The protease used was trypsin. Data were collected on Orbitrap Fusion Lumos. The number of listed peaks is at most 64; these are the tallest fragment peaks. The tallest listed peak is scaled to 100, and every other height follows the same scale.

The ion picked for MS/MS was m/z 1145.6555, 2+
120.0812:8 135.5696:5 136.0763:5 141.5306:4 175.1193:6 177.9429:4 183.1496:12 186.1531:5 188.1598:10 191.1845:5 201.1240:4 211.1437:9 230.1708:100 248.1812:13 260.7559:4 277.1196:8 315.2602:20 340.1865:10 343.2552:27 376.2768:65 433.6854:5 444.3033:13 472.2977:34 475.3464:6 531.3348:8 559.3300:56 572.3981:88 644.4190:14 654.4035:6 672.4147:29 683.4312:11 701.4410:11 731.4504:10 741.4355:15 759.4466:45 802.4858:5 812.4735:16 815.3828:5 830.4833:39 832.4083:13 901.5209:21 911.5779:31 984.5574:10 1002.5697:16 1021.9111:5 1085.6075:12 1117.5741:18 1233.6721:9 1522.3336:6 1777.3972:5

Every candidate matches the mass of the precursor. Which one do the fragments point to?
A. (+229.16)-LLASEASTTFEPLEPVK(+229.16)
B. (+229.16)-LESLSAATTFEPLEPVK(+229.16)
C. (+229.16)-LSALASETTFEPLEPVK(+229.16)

B
Matched b and y ions per candidate: 8 for A, 13 for B and 8 for C.

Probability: 99%
Ions assigned: 230.17: whole tag; 572.40: y3; 376.28: y1; 559.33: b3; 759.45: b5; 830.48: b6; 472.30: b2; 911.58: y6; 672.41: b4; 343.26: b1; 901.52: b7; 315.26: a1; 1002.57: b8; 812.47: b6-H2O; 741.44: b5-H2O; 644.42: a4; 444.30: a2; 183.15: PL-CO internal; 1085.61: b9-H2O; 701.44: y4; 683.43: y4-H2O; 984.56: b8-H2O; 340.19: EPL internal; 731.45: a5; 211.14: PL internal; 277.12: FE internal; 120.08: Imm-F; 531.33: a3; 475.35: y2; 654.40: b4-H2O; 802.49: a6; 201.12: SL internal